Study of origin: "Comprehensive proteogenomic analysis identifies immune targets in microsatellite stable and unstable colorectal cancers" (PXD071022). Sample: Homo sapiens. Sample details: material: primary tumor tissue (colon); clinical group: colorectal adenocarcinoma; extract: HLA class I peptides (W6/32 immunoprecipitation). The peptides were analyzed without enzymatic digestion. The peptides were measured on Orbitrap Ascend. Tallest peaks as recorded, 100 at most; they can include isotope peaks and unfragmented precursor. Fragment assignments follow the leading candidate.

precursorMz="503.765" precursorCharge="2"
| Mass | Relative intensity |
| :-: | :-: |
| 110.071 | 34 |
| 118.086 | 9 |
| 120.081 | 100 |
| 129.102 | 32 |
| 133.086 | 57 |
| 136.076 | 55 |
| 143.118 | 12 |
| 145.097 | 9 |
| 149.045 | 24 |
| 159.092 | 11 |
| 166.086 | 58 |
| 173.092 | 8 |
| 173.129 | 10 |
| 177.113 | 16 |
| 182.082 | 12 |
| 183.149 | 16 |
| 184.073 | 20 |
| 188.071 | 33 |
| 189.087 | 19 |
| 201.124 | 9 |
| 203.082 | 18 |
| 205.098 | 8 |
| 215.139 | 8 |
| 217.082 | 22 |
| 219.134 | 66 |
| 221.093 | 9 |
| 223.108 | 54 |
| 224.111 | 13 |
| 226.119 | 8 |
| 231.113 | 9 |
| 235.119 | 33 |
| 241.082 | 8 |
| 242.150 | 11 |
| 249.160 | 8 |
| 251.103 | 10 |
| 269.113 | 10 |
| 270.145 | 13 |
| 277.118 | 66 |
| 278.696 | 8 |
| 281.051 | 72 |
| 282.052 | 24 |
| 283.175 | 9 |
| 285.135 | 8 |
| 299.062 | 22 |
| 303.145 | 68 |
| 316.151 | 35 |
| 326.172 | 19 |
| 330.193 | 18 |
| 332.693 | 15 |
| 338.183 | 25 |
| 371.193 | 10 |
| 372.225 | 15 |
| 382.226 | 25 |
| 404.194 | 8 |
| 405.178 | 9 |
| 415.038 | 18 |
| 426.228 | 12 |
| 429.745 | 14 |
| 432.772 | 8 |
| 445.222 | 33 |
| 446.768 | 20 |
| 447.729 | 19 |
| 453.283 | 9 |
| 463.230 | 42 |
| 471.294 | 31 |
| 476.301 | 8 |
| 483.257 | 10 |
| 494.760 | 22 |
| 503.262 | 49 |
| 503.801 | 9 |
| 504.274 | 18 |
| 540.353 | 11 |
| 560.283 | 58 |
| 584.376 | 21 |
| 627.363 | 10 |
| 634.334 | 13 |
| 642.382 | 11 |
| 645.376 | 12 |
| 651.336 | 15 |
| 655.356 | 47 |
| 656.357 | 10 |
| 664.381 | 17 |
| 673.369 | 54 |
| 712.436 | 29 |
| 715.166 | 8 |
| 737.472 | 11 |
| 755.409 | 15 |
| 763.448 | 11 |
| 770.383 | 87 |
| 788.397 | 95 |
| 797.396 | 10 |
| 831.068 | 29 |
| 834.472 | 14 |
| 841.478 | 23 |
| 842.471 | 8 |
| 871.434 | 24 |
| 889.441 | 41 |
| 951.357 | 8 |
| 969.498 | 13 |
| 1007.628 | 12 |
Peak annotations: y1 +V 118.09; y2 +T 219.13; b2 +HP 235.12; b4 +LD 463.23; b5 +P 560.28; b6 +I 673.37; b7 +D 788.40; b8 +T 889.44; b8++ 445.22; y2-H2O 201.12; y3-H2O 316.15; b3-H2O 330.19; b6-H2O 655.36; b7-H2O 770.38; b8-H2O 871.43; a6 645.38; prec-H2O++ 494.76; internal-PLD 326.17; internal-PLDPID 651.34; imm. H 110.07; b6-H2O isotope 656.36
Putative peptide: HPLDPIDTV
Reliability: secure, 99%
Modifications: none
Bonds covered: 6 of 8
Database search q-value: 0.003
Source protein: Glutamine--tRNA ligase (QARS1, P47897)
Protein positions: 97-105
Protein's organism: Homo sapiens
Observed mass: 1005.515 Da
Further peaks fit a co-eluting peptide: ATKAVLQEF/2 at m/z 503.78, with y1 166.09; b2 173.09; b4 372.23; b5 471.29; b6 584.38; b7 712.44; y7 834.47; b8 841.48